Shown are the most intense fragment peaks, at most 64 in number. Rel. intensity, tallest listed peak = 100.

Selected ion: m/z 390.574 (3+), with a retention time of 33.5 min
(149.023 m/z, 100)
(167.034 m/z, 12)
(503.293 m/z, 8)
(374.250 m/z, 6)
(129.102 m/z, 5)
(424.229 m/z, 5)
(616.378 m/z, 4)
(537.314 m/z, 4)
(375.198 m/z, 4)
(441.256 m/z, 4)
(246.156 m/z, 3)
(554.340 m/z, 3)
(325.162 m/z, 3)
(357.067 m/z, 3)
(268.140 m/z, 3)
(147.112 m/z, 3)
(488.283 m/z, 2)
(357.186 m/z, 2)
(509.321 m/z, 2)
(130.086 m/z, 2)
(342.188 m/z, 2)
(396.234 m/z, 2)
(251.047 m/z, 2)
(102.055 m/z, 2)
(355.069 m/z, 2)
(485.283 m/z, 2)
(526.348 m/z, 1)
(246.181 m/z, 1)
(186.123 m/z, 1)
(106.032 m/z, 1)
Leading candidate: (+57.02)-QRVLLEARK
Assignment confidence: 0.65
Observed mass: 1168.700 Da
Annotated peaks: [(503.293, "y4"), (374.250, "y3"), (129.102, "y1-H2O"), (424.229, "b3-NH3"), (616.378, "y5"), (537.314, "b4-NH3"), (441.256, "b3"), (554.340, "b4"), (325.162, "b2-NH3"), (147.112, "y1"), (357.186, "internal EAR"), (130.086, "y1-NH3"), (342.188, "b2"), (102.055, "E immonium"), (485.283, "y4-H2O"), (526.348, "a4")]

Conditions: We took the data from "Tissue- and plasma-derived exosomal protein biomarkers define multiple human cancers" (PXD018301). The study's record names Homo sapiens and Mus musculus. Digested with trypsin. Fragmented using HCD.